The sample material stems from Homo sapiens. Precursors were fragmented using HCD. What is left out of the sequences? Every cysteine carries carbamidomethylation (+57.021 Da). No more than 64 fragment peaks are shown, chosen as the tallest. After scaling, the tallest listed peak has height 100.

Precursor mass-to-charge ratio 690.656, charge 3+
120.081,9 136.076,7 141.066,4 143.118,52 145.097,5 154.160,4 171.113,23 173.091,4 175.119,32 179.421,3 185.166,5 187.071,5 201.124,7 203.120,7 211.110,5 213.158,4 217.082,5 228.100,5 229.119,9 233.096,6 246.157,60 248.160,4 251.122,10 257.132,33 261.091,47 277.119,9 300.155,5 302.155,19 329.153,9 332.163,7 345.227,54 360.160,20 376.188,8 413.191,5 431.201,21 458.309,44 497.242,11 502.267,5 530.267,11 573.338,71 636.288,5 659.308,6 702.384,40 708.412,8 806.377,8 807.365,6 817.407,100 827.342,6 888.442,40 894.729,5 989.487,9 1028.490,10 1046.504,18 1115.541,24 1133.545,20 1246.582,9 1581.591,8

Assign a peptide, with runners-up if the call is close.
GLMEVEFMSGTADEDLVAR
Estimated probability: 0.99
Lower-ranked matches: none

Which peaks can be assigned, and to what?
mz,ion
120.081,imm. F
143.118,a2
145.097,int(TA-CO)
171.113,b2
173.091,int(TA)
175.119,y1
187.071,int(AD)
201.124,int(EV-CO)
211.110,int(EV-H2O)
229.119,int(EV)
233.096,int(ME-CO)
246.157,y2
261.091,int(ME)
277.119,int(EF)
302.155,b3
345.227,y3
360.160,int(MEV)
376.188,int(VEF)
413.191,b4-H2O
431.201,b4
458.309,y4
502.267,a5
530.267,b5
573.338,y5
659.308,b6
702.384,y6
806.377,b7
817.407,y7
888.442,y8
989.487,y9
1028.490,y10-H2O
1046.504,y10
1115.541,y11-H2O
1133.545,y11
1246.582,y12-H2O

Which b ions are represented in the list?
b2, b3, b4, b5, b6 and b7.

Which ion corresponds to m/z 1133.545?
The signal at m/z 1133.545 is annotated y11: the last 11 residues (SGTADEDLVAR), charge 1+.

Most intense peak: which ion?
m/z 817.407 represents y7, namely the last 7 residues (DEDLVAR), charge 1+.

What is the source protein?
Receptor-type tyrosine-protein phosphatase U (PTPRU, Q92729), residues 1301 to 1319.